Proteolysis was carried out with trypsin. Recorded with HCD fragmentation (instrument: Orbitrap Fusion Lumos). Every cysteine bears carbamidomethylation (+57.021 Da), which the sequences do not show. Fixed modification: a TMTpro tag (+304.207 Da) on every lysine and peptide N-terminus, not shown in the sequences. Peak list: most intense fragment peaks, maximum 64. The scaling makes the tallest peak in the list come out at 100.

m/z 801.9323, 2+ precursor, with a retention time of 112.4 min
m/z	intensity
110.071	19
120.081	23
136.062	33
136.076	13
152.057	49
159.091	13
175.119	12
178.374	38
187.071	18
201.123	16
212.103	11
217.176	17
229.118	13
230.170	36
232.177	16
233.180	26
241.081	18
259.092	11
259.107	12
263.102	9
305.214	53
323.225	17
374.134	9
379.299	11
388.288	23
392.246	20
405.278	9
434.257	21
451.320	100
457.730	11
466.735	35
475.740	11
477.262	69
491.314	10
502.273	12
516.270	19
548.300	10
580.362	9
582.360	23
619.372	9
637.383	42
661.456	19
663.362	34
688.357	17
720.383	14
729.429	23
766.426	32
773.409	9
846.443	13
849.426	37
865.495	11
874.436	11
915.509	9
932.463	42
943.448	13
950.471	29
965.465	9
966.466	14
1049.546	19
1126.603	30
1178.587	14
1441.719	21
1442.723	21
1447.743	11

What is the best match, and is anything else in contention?
GDPNWFMK
How sure: very high
Lower-ranked matches: n/a

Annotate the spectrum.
{"imm(F)": 120.081, "imm(W)": 159.091, "cleaved tag": 305.214, "y1": 451.320, "b2": 477.262, "y2": 582.360, "b4": 688.357, "y3": 729.429, "a5": 846.443, "b5": 874.436, "y4": 915.509, "y6": 1126.603}

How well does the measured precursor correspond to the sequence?
Computed m/z 801.9333, giving -1.3 ppm error.